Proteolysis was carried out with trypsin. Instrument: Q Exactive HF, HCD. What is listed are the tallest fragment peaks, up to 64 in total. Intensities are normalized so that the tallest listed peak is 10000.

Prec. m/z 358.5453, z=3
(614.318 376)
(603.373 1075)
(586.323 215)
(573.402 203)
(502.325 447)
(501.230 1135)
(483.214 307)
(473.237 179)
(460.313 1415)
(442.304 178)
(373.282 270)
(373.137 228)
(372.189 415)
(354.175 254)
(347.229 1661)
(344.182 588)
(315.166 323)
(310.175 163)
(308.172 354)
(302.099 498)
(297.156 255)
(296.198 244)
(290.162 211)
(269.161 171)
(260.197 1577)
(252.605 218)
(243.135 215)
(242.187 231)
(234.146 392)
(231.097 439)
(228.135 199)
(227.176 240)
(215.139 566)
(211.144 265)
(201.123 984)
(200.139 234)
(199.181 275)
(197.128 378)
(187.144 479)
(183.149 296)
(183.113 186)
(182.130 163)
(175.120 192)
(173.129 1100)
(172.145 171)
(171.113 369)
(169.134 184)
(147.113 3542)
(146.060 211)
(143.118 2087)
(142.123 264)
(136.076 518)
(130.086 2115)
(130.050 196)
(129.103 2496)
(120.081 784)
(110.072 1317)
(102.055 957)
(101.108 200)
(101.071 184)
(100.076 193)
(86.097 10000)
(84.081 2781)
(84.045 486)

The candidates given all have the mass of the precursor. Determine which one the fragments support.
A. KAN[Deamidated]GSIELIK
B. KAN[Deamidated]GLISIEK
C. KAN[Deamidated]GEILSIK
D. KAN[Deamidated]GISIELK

Candidate C.

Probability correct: 98%
Identified fragments:
84.045: Imm-E-18
84.081: Imm-K-17
86.097: Imm-L/I
101.108: a1
102.055: Imm-E
129.103: y1-18
130.086: y1-17
147.113: y1
172.145: a2
173.129: int(LS-28)
182.130: b2-18
183.113: b2-17
199.181: int(IL-28)
200.139: b2
201.123: int(LS)
215.139: int(EI-28)
227.176: int(IL)
242.187: y2-18
243.135: int(EI)
260.197: y2
297.156: b3-18
302.099: int(N[Deamidated]GE)
315.166: b3
347.229: y3
354.175: b4-18
372.189: b4
373.137: int(AN[Deamidated]GE)
442.304: y4-18
460.313: y4
473.237: a5
501.230: b5
573.402: y5
586.323: a6
614.318: b6